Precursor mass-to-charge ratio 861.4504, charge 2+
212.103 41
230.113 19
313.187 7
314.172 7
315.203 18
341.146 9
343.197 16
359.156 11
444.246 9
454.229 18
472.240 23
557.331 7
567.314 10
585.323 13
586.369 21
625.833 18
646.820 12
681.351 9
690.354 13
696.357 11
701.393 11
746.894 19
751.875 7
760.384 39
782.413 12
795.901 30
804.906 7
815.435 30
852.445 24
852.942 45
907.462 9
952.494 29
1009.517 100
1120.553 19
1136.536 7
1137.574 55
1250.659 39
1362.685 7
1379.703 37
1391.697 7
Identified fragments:
586.369	y5
701.393	y6 +D
815.435	y7 +N
952.494	y8 +H
1009.517	y9 +G
1137.574	y10 +Q
1250.659	y11 +L
625.833	y11 2+
1379.703	y12 +E
690.354	y12 2+
746.894	y13 2+ +I
782.413	y14 2+ +A
230.113	b3 +GTA
343.197	b4 +I
472.240	b5 +E
585.323	b6 +L
907.462	b9 +QGH
1136.536	b11 +ND
646.820	b12 2+ +R
1391.697	b13 +V
696.357	b13 2+
760.384	b14 2+ +Q
795.901	b15 2+ +A
313.187	y3-H2O
314.172	y3-NH3
1120.553	y10-NH3
1362.685	y12-NH3
681.351	y12-H2O 2+
212.103	b3-H2O
567.314	b6-H2O
751.875	b14-NH3 2+
315.203	a4
444.246	a5
557.331	a6
852.445	prec-H2O 2+
852.942	prec-NH3 2+
Candidate: GTAIELQGHNDRVQAL [very strong]
Chemical formula: C72H120N24O25; Bond coverage: 14 of 15; From protein: WD repeat and FYVE domain-containing protein 2 (WDFY2, Q96P53); Location: 233-248; Taxon: Homo sapiens; Neutral mass: 1720.886 Da; Order taken from the database: G1-T2

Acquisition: The sample originates from Homo sapiens. For these spectra the fragmentation method was HCD.